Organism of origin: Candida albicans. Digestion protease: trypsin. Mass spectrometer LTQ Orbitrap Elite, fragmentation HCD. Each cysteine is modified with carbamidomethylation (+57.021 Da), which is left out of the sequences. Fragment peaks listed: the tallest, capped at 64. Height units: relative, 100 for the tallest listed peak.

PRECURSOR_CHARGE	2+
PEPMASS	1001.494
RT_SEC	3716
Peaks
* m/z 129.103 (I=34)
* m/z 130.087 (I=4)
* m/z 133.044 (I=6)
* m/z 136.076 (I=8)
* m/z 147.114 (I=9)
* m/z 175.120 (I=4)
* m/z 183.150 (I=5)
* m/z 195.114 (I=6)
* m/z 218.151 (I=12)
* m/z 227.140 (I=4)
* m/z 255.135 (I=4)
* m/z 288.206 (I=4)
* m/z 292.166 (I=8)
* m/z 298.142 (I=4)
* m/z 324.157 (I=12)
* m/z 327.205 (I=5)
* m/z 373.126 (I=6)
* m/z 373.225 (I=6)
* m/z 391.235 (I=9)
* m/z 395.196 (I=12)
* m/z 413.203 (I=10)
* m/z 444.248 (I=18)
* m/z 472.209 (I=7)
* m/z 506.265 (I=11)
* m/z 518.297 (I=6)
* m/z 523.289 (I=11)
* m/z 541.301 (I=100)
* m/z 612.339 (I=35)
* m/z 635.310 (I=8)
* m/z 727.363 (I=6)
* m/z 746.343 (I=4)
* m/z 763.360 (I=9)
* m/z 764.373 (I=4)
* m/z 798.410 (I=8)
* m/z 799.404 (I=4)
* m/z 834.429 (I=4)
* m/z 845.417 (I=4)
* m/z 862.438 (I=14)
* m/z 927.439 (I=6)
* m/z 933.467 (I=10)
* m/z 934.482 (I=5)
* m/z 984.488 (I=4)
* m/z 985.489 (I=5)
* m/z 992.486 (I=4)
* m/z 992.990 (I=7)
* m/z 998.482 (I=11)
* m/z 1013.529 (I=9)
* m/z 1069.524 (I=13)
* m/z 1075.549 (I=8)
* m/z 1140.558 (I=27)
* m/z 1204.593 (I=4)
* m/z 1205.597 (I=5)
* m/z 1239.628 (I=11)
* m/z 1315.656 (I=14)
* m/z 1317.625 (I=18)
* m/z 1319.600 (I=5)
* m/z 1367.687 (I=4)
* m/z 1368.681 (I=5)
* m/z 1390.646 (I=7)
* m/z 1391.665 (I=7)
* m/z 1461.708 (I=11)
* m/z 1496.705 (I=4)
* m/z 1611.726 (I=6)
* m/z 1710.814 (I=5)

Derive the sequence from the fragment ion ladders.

Precursor neutral mass is 2000.973 Da (m/z 1001.494, charge state 2+).

y ladder, read from the C-terminal end, beginning with water plus a proton (19.018):
y1 147.114: +128.096 = K
y2 218.151: +71.037 = A
y4 444.248: +226.097 = a gap that may be E + P (this step gives no order)
y5 541.301: +97.053 = P
y6 612.339: +71.038 = A
y7 727.363: +115.024 = D
y8 798.410: +71.047 = A
y9 927.439: +129.029 = E
y10 998.482: +71.043 = A
y11 1069.524: +71.042 = A
y12 1140.558: +71.034 = A
y13 1239.628: +99.070 = V
y14 1367.687: +128.059 = Q
y? 1710.814: +343.127 = a gap (residues unknown)
How far from the last y ion to MH+? 291.17 = a gap that may be K + Y (this step gives no order)

The b ladder begins at 1.007 (a proton) and is read from the N-terminus:
b2 292.166: +291.159 = a gap that may be K + Y (this step gives no order)
b3 391.235: +99.069 = V
b4 506.265: +115.030 = D
b5 635.310: +129.045 = E
b6 763.360: +128.050 = Q
b7 862.438: +99.078 = V
b8 933.467: +71.029 = A
b10 1075.549: +142.082 = maybe A + A
b11 1204.593: +129.044 = E
b13 1390.646: +186.053 = a gap that may be A + D, or E + G (this step gives no order)

Together the steps give <291.159>VDEQVAAAEADAP<226.097>AK, with each open stretch written as its mass.

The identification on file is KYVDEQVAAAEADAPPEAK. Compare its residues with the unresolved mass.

- KY: calculated 291.158, observed 291.159
- PE: calculated 226.095, observed 226.097
Whole peptide: calculated 2000.969 Da, measured 2000.973.

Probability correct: 99%
Peak assignments:
129.103,y1-18
130.087,y1-17
136.076,immonium Y
147.114,y1
195.114,int. PP
218.151,y2
292.166,b2
298.142,int. PEA
324.157,int. PPE
373.225,b3-18
391.235,b3
395.196,int. APPE
444.248,y4
472.209,int. VDEQ
506.265,b4
523.289,y5-18
541.301,y5
612.339,y6
635.310,b5
727.363,y7
746.343,b6-17
763.360,b6
798.410,y8
845.417,b7-17
862.438,b7
927.439,y9
933.467,b8
992.486,p-18^2+
992.990,p-17^2+
998.482,y10
1069.524,y11
1075.549,b10
1140.558,y12
1204.593,b11
1205.597,b11 iso1
1239.628,y13
1367.687,y14
1368.681,y14 iso1
1390.646,b13
1461.708,b14
1710.814,y17